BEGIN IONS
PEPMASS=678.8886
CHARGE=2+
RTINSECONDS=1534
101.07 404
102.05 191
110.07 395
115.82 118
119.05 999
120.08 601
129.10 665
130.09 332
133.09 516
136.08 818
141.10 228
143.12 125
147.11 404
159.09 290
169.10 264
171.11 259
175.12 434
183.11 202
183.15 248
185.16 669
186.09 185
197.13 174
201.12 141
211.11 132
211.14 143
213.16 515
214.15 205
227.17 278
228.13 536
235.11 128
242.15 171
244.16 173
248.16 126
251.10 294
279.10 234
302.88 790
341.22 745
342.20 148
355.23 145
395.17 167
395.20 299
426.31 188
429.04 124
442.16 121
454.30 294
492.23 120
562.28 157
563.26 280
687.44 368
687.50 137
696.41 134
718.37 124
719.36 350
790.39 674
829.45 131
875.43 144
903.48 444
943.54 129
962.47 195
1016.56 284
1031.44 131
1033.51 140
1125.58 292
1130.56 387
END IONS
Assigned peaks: 341.22 is b3 | 790.39 is y8 | 185.16 is a2 | 129.10 is y1-H2O | 228.13 is internal AGV | 213.16 is b2 | 903.48 is y9 | 147.11 is y1 | 101.07 is imm Q | 719.36 is y7 | 130.09 is y1-NH3 | 454.30 is b4 | 1016.56 is y10 | 563.26 is y5 | 426.31 is a4 | 242.15 is internal LAG | 355.23 is internal QLL | 248.16 is y2 | 492.23 is y4
Top hit: IVQLLAGVADQ[Deamidated]TK (prob. 98%)
Molecular formula: C60H105N15O20
Theoretical neutral mass: 1355.7660 Da
Precursor error: -2.5 ppm
Matched intensity: 38%
Source protein: Electrogenic aspartate/glutamate antiporter SLC25A12, mitochondrial (Slc25a12, Q8BH59)
Residues: 56-68
Taxon: Mus musculus

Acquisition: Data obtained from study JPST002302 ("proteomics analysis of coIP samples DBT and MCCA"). The sample was prepared from Mus musculus. Heart lysates in RIPA buffer immunoprecipitated with anti-DBT, anti-MCCA or IgG on protein G beads; tryptic peptides analysed label-free by nanoLC C18 on Q Exactive HF, positive ESI, data-dependent acquisition. Experimental condition: genotype: wild type; treatment: anti-DBT antibody pull-down. The protease used was trypsin. Note that fragmentation was by HCD.